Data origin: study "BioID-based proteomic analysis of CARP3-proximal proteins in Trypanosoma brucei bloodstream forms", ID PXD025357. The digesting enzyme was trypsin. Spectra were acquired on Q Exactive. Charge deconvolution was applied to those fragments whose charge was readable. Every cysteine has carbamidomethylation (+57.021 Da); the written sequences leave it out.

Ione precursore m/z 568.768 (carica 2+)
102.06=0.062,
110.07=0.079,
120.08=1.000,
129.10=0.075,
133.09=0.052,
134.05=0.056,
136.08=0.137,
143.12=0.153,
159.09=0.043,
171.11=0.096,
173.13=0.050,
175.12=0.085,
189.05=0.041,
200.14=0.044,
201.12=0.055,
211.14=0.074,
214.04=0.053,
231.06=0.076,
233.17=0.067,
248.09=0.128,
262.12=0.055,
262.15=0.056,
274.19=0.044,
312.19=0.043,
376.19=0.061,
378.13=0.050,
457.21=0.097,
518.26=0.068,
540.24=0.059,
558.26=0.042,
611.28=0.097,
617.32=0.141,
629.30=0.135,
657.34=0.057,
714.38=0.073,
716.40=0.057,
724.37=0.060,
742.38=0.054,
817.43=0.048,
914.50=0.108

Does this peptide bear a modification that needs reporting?
No modifications to list.

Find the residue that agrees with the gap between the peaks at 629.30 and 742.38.
Gap 113.08: leucine or isoleucine (L/I), residue mass 113.08.

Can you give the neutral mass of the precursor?
Result 1135.521 Da; calc: (m/z − 1.00728) × 2.

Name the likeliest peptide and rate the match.
1) TPLMDALFND	near certain, 99%

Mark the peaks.
m/z 120.08: imm(F)
m/z 629.30: b6
m/z 248.09: y2
m/z 611.28: b6-H2O
m/z 457.21: int PLMD
m/z 171.11: a2
m/z 231.06: y2-NH3
m/z 211.14: int PL
m/z 714.38: a7
m/z 724.37: b7-H2O
m/z 540.24: b5-H2O
m/z 134.05: y1
m/z 262.12: int FN
m/z 742.38: b7
m/z 378.13: y3-NH3
m/z 312.19: b3
m/z 558.26: b5

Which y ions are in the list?
y1 and y2.

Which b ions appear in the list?
b3, b5, b6 and b7.

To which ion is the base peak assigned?
m/z 120.08 is due to imm(F), that is, the immonium ion of phenylalanine.

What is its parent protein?
2,3-bisphosphoglycerate-independent phosphoglycerate mutase (PGAM, Q38AH1), residues 40 to 49.